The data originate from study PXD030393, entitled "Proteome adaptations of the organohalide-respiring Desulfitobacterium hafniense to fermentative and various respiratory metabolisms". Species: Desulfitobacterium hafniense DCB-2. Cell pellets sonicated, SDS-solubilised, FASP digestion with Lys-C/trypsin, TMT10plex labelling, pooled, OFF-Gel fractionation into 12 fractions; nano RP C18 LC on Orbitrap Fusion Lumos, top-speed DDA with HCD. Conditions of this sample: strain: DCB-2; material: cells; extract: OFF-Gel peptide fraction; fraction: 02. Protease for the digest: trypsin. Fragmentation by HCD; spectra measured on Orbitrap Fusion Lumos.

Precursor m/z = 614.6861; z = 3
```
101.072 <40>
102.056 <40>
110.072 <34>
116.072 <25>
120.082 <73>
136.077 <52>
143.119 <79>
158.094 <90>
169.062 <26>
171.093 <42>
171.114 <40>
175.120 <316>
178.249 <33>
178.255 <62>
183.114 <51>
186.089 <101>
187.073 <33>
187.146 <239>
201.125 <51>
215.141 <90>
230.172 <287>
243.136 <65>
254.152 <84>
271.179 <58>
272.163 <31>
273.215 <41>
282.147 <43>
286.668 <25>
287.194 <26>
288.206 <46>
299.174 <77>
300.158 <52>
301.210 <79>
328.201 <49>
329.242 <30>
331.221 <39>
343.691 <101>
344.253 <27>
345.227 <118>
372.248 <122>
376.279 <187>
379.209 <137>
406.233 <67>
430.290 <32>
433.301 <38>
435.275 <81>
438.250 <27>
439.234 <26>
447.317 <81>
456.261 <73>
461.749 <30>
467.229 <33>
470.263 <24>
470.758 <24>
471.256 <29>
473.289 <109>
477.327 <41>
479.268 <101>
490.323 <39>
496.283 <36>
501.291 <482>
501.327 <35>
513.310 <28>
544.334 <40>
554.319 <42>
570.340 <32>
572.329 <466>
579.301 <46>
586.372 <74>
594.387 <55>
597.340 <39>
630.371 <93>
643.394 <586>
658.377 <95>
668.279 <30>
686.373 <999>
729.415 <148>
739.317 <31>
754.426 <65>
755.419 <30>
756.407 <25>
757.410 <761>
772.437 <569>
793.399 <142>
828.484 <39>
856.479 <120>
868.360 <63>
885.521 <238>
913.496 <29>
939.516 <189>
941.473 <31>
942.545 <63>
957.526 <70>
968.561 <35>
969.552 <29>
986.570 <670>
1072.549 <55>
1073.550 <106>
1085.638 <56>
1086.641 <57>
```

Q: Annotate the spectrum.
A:
101.072: Imm-Q
102.056: Imm-E
143.119: internal AV-CO
158.094: y1-NH3
169.062: internal EG-H2O
171.114: internal AV
175.120: y1
183.114: internal VT-H2O
186.089: internal AN
187.073: internal EG
187.146: internal TI-CO
201.125: internal VT
215.141: internal TI
230.172: whole tag
243.136: internal IE
254.152: internal AVT-H2O
271.179: y2-NH3
272.163: internal AVT
273.215: a1
282.147: internal IEG-H2O
288.206: y2
299.174: internal GIQ
300.158: internal IEG
301.210: b1
328.201: y3-NH3
344.253: a2
345.227: y3
372.248: b2
456.261: y4-NH3
473.289: y4
501.291: b3
544.334: a4
554.319: b4-H2O
572.329: b4
586.372: y5
643.394: y6
658.377: a5
686.373: b5
729.415: a6
754.426: y7-H2O
757.410: b6
772.437: y7
828.484: a7
856.479: b7
885.521: y8
939.516: b8-H2O
957.526: b8
968.561: y9-H2O
969.552: y9-NH3
986.570: y9
1085.638: y10
1086.641: y10 M+1

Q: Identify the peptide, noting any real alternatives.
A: (tmt)-AAEANAVTIEGIQGLR
Estimated probability: 99%
Alternatives: none close

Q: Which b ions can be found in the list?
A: b1, b2, b3, b4, b5, b6, b7 and b8.

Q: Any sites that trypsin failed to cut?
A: Missed sites: 0.

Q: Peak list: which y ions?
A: y1, y2, y3, y4, y5, y6, y7, y8, y9 and y10.